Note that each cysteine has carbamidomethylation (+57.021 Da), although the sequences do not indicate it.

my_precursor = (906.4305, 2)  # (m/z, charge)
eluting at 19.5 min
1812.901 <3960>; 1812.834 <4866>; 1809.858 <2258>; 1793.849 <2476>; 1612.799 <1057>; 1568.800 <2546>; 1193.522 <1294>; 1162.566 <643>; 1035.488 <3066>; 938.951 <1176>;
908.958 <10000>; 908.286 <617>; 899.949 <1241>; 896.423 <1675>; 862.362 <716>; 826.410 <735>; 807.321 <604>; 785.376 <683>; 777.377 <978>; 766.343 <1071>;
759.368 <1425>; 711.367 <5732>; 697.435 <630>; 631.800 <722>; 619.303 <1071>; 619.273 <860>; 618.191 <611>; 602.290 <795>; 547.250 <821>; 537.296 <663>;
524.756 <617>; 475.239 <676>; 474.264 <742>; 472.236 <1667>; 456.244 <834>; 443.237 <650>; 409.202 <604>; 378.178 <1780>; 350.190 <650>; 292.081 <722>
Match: GSVLDFGTPATFQDNSR - 90%
Molecular formula: C78H118N22O28
Monoisotopic mass: 1810.8486 Da
Precursor error: -1.2 ppm
Explained intensity: 16%
From protein: Outer membrane autotransporter barrel domain protein (Amuc_0687, B2UPY9)
Taxon: Akkermansia muciniphila
Neutral mass: 1810.846 Da
Residues whose order the peaks leave open: G1-D5, G7-T8, P9-T11, Q13-R17
Ions assigned:
472.236,b5
619.273,y5
619.303,b6
759.368,b8-H2O
766.343,y6
777.377,b8
1035.488,y9

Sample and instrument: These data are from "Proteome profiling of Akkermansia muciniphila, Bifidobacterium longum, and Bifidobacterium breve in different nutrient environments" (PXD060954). Sample organism: Akkermansia muciniphila ATCC BAA-835. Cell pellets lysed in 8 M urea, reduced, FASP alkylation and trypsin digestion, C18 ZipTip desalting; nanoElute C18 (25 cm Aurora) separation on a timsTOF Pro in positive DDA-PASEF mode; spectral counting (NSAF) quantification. Sample details: strain: ATCC BAA-835; treatment: monoculture; medium: BHI base medium; material: cell pellet; time: 24 h. For digestion, trypsin was used. Spectrometer: timsTOF Pro.